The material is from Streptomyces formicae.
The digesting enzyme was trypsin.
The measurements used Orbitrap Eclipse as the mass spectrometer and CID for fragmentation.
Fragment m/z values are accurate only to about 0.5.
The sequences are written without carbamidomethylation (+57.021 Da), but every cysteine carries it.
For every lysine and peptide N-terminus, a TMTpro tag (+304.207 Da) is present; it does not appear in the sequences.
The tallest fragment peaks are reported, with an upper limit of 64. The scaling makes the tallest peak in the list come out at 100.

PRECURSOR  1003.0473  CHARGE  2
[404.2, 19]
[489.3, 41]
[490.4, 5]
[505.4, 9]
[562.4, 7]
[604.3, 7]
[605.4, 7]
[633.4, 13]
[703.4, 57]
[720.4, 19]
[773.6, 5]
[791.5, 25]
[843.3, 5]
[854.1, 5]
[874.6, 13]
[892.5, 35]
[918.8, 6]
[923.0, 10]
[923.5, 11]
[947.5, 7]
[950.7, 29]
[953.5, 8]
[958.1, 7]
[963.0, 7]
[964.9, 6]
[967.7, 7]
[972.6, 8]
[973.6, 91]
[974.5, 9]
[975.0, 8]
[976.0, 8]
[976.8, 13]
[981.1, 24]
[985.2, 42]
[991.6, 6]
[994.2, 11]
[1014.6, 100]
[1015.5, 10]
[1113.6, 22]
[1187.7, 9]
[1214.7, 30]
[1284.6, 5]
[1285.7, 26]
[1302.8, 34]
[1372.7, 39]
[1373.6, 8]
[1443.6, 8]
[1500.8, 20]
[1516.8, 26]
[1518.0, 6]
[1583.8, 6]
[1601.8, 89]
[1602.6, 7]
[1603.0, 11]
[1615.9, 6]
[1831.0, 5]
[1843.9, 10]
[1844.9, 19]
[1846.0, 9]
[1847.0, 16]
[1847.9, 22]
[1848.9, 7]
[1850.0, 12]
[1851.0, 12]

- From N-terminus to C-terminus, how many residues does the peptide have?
  It contains 18 residues.

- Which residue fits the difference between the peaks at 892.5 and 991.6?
  Between the peaks lies a gap of 99.1, matching valine (V), for which the residue mass is 99.1.

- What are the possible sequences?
  1. VTGASATVPVDVDVSGAR (99%)

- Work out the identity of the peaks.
  y10 1014.6
b8-H2O 973.6
y17 1601.8
y7 703.4
y5 489.3
y14 1372.7
b7 892.5
b11 1302.8
y12 1214.7
y13 1285.7
b13 1516.8
b6 791.5
y11 1113.6
y16 1500.8
b1 404.2
b5 720.4
b4 633.4
b7-H2O 874.6
precursor-H2O 2+ 994.2
y10 isotope 1015.5
b8-H2O isotope 974.5
b2 505.4
b10 1187.7
y14 isotope 1373.6
y15 1443.6
y6 604.3
b3 562.4
b8 991.6
b14 1615.9
y17-H2O 1583.8
b13 isotope 1518.0
b17 1831.0
b6-H2O 773.6
b11-H2O 1284.6
y5 isotope 490.4

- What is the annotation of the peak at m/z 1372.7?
  The peak at m/z 1372.7 is the ion y14, which here means the last 14 residues (SATVPVDVDVSGAR), charge 1+.

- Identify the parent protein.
  Maltodextrin glucosidase (KY5_1495c, A0A291Q4T6), residues 974 to 991.

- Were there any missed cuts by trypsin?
  No.